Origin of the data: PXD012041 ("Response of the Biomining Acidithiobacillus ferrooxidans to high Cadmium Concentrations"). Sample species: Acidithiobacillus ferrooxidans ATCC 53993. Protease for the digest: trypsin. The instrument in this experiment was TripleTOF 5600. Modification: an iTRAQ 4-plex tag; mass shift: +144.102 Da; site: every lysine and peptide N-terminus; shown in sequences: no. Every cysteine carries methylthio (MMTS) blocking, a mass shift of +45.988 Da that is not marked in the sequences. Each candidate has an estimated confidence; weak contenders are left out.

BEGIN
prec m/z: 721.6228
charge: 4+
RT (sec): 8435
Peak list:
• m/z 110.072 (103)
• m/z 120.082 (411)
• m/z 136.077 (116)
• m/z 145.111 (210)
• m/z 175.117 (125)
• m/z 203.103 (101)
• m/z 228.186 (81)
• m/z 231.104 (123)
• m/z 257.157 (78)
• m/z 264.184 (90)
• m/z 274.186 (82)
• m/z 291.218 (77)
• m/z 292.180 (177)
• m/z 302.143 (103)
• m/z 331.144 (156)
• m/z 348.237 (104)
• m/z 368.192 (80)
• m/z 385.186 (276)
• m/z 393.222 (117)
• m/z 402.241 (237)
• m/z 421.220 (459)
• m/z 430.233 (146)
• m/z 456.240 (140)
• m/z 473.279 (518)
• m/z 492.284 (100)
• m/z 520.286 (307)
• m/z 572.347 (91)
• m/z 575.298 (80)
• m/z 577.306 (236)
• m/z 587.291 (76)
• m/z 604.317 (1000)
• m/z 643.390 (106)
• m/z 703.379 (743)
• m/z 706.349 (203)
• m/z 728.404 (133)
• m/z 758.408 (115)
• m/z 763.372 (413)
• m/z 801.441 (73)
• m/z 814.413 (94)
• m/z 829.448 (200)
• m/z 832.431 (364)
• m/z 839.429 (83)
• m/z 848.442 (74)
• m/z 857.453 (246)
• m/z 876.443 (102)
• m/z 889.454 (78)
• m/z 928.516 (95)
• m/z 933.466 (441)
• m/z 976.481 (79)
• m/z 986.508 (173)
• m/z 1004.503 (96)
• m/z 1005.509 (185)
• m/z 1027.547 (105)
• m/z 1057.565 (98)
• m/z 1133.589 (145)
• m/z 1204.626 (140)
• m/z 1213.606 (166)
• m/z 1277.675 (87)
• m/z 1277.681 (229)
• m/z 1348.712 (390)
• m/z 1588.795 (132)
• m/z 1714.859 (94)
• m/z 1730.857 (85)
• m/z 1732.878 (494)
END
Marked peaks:
* 175.117 = y1 +R
* 274.186 = y2 +V
* 402.241 = y3 +Q
* 473.279 = y4 +A
* 604.317 = y5 +M
* 703.379 = y6 +V
* 832.431 = y7 +E
* 933.466 = y8 +T
* 1004.503 = y9 +A
* 292.180 = b1 +F
* 421.220 = b2 +E
* 520.286 = b3 +V
* 577.306 = b4 +G
* 706.349 = b5 +E
* 763.372 = b6 +G
* 876.443 = b7 +I
* 1005.509 = b8 +E
* 1277.681 = b9 +K
* 1348.712 = b10 +A
* 1732.878 = b14
* 257.157 = y2-NH3
* 587.291 = y5-NH3
* 814.413 = y7-H2O
* 986.508 = y9-H2O
* 1133.589 = y10-H2O
* 1588.795 = y15-H2O
* 1714.859 = b14-H2O
* 264.184 = a1
* 393.222 = a2
* 492.284 = a3
* 572.347 = int. GIEK
* 120.082 = imm(F)
Suggested sequence: FEVGEGIEKAPTADFATEVMAQVR (prob. 75%); FEVGEGIEKAPATDFATEVMAQVR (prob. 20%)
More than one sequence is compatible with the scan.
Observed mass: 2882.462 Da